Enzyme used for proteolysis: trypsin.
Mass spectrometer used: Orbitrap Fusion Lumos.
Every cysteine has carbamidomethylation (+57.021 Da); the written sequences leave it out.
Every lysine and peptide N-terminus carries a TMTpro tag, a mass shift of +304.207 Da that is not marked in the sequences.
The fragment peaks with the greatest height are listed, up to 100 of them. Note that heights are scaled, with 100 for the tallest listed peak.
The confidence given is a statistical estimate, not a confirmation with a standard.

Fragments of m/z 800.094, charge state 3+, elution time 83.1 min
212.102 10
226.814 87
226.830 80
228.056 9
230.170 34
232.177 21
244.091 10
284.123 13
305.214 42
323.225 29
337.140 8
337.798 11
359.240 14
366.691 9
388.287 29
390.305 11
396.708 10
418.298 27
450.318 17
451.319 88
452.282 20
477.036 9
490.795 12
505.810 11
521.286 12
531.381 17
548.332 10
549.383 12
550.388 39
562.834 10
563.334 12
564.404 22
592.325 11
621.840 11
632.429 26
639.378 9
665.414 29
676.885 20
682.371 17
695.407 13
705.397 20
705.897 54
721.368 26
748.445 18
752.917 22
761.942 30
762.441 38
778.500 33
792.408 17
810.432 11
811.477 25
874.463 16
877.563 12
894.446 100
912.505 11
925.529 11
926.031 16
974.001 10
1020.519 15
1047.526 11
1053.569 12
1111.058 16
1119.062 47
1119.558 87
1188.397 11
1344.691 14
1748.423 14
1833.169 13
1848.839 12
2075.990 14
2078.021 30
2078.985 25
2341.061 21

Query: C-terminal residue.
R = arginine.

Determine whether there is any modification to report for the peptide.
The answer is no.

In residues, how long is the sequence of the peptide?
15 residues in total.

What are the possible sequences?
FTEGAFKDWGYELAR 99%

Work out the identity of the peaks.
305.214 whole tag
359.240 y3
452.282 b1
682.371 b3
695.407 b7++
752.917 b8++
810.432 b5
874.463 b10++
894.446 y7
974.001 y14++
1020.519 b12++

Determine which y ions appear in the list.
y3, y7 and y14.

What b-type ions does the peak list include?
b1, b3, b5, b7, b8, b10 and b12.

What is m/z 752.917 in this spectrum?
For m/z 752.917, the assignment is b8++: the first 8 residues (FTEGAFKD), charge 2+.